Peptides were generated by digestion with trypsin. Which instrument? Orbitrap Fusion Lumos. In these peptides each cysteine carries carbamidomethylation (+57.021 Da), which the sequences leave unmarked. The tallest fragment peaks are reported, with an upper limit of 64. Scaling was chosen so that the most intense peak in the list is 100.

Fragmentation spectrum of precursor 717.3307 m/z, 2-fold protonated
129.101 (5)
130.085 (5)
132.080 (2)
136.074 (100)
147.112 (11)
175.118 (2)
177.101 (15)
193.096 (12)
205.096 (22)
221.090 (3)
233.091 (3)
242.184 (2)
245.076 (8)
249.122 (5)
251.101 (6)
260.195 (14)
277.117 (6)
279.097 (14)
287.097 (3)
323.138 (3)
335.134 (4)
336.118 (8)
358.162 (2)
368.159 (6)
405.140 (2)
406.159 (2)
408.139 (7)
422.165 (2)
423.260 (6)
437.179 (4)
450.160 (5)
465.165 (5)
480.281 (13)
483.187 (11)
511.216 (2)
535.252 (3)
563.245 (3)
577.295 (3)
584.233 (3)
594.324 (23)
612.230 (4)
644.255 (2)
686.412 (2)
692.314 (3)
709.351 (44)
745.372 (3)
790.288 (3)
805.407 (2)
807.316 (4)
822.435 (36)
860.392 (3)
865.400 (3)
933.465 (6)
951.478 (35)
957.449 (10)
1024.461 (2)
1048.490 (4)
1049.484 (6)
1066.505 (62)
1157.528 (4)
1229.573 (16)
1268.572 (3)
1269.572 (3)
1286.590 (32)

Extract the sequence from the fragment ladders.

For precursor m/z 717.3307 and charge 2+: neutral mass 1432.647 Da.

From the C-terminus, the y series, with water plus one proton (19.018) as its origin:
y1 147.112: +128.094 = K
y2 260.195: +113.083 = L/I
y3 423.260: +163.065 = Y
y4 480.281: +57.021 = G
y5 594.324: +114.043 = N
y6 709.351: +115.027 = D
y7 822.435: +113.084 = L/I
y8 951.478: +129.043 = E
y9 1066.505: +115.027 = D
y10 1229.573: +163.068 = Y
y11 1286.590: +57.017 = G
From the last y ion to the intact peptide (MH+): 147.06 = F

b-ion ladder, read starting at the N-terminus, from a single proton (1.007):
b2 205.096: +204.089 = a gap that could be F + G
b3 368.159: +163.063 = Y
b4 483.187: +115.028 = D
b5 612.230: +129.043 = E

Match = FGYDEIDNGYLK, mass (calc.) = 1432.651 Da. The ladders do not distinguish L from I.

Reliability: 99%
Interpreted peaks: y_1-H2O at 129.101, y_1-NH3 at 130.085, imm Y at 136.074, y_1 at 147.112, a_2 at 177.101, internal GY-CO at 193.096, b_2 at 205.096, internal GY at 221.090, y_2-H2O at 242.184, internal DE at 245.076, internal YD-CO at 251.101, y_2 at 260.195, internal YD at 279.097, internal DNG at 287.097, internal NGY at 335.134, internal GYD at 336.118, internal DEI at 358.162, b_3 at 368.159, internal YDE at 408.139, y_3 at 423.260, internal DNGY at 450.160, y_4 at 480.281, b_4 at 483.187, y_5-NH3 at 577.295, a_5 at 584.233, y_5 at 594.324, b_5 at 612.230, y_6 at 709.351, y_7-NH3 at 805.407, y_7 at 822.435, y_8-H2O at 933.465, y_8 at 951.478, y_9-H2O at 1048.490, y_9-NH3 at 1049.484, y_9 at 1066.505, y_10 at 1229.573, y_11-H2O at 1268.572, y_11-NH3 at 1269.572, y_11 at 1286.590